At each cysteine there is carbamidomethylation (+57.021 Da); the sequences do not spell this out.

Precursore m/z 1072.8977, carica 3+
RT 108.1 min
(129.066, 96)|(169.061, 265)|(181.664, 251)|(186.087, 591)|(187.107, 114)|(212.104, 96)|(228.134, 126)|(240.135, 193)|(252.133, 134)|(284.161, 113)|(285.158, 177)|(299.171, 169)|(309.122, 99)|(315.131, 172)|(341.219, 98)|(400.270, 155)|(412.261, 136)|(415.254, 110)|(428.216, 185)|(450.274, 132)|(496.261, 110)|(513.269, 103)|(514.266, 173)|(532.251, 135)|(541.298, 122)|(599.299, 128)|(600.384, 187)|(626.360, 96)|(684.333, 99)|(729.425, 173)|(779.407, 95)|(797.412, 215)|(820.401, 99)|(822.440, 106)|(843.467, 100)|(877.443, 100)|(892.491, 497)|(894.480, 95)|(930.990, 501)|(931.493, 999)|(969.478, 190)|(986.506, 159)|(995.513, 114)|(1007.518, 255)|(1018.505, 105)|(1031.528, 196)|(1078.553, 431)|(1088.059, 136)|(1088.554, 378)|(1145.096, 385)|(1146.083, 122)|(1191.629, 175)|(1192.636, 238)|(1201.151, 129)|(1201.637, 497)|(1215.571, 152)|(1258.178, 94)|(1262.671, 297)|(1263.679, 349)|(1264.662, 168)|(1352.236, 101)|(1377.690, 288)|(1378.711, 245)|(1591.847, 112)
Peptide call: GQVSAASTILIN(+0.98)AEPTATLDALADYETVRPK [0.75]
Precursor neutral mass: 3215.671 Da
Peak annotations: b_2-NH3+ = 169.061 | b_2+ = 186.087 | internal VS = 187.107 | internal QV = 228.134 | b_3+ = 285.158 | y_3+ = 400.270 | internal STIL = 415.254 | b_6+ = 514.266 | y_5+ = 600.384 | b_8-H2O+ = 684.333 | y_6+ = 729.425 | b_9-H2O+ = 797.412 | y_7+ = 892.491 | y_17++ = 930.990 | y_17++ iso1 = 931.493 | y_18-H2O++ = 986.506 | y_18++ = 995.513 | y_8+ = 1007.518 | y_9+ = 1078.553 | y_20++ = 1088.554 | y_21++ = 1145.096 | y_10+ = 1191.629 | y_22-H2O++ = 1192.636 | y_22++ = 1201.637 | y_23++ = 1258.178 | y_11+ = 1262.671 | y_11+ iso1 = 1263.679 | y_12+ = 1377.690 | y_26-H2O++ = 1378.711 | y_14+ = 1591.847

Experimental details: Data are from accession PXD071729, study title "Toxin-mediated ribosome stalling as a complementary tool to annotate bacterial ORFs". organism=Mycobacterium tuberculosis H37Rv. The proteins had been digested by trypsin. Acquisition instrument: Orbitrap Eclipse.